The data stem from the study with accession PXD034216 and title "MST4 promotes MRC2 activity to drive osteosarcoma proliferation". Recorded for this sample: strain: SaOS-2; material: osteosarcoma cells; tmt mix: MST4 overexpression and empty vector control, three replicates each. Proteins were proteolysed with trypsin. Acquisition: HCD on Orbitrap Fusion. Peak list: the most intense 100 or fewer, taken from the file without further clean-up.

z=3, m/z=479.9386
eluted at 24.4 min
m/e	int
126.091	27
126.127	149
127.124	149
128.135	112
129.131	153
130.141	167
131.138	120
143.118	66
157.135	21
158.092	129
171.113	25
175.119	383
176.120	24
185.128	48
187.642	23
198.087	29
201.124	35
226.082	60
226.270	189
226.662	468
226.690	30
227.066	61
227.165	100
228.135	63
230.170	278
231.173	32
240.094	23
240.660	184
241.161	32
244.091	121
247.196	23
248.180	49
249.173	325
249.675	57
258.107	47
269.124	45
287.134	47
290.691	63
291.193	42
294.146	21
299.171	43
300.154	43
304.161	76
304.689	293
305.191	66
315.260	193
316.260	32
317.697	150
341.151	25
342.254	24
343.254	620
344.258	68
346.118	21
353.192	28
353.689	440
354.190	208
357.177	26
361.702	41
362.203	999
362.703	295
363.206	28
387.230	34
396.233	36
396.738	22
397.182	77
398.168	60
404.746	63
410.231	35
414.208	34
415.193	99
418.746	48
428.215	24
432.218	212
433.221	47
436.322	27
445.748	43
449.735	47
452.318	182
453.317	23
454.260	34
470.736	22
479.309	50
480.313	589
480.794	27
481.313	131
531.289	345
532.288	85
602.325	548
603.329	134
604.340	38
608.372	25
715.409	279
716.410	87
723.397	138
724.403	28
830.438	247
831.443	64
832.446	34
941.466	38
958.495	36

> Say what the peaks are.
- 362.203: b_4++
- 343.254: b_1
- 602.325: y_5
- 353.689: b_4-NH3++
- 175.119: y_1
- 531.289: y_4
- 362.703: b_4++ M+1
- 304.689: b_3++
- 715.409: y_6
- 230.170: tag ion
- 830.438: y_7
- 432.218: y_3
- 354.190: b_4-NH3++ M+1
- 315.260: a_1
- 240.660: b_2++
- 452.318: a_2
- 130.141: tag reporter
- 129.131: tag reporter
- 126.127: tag reporter
- 127.124: tag reporter
- 723.397: b_4
- 603.329: y_5 M+1
- 158.092: y_1-NH3
- 244.091: internal QD
- 131.138: tag reporter
- 128.135: tag reporter
- 415.193: y_3-NH3
- 716.410: y_6 M+1
- 532.288: y_4 M+1
- 304.161: y_2
- 344.258: b_1 M+1
- 305.191: b_3++ M+1
- 143.118: internal AV-CO
- 831.443: y_7 M+1
- 228.135: internal VQ
- 185.128: internal LA
- 418.746: b_5++
- 433.221: y_3 M+1
- 258.107: internal QE
- 287.134: y_2-NH3
- 300.154: internal DLA
- 445.748: b_6-NH3++
- 299.171: internal AVQ
- 941.466: y_8-NH3
- 958.495: y_8
- 410.231: b_5-NH3++
- 454.260: b_6++
- 414.208: y_3-H2O
- 832.446: y_7 M+2
- 241.161: b_2++ M+1
- 316.260: a_1 M+1
- 231.173: tag ion M+1
- 724.403: b_4 M+1
- 363.206: b_4++ M+2
- 357.177: internal QDL
- 171.113: internal AV
- 608.372: b_3
- 428.215: internal QDLA
- 176.120: y_1 M+1
- 453.317: a_2 M+1
- 157.135: internal LA-CO

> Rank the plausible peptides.
[TMT6plex]-LHQDLAVQER
How sure: 99%

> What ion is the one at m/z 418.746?
m/z 418.746 is due to b_5++, that is, the first 5 residues (LHQDL), charge 2+.

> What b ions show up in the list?
b1, b2, b3, b4, b5 and b6.

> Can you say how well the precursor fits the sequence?
Calculated m/z: 479.9386; error: +0.1 ppm.

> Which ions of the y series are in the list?
y1, y2, y3, y4, y5, y6, y7 and y8.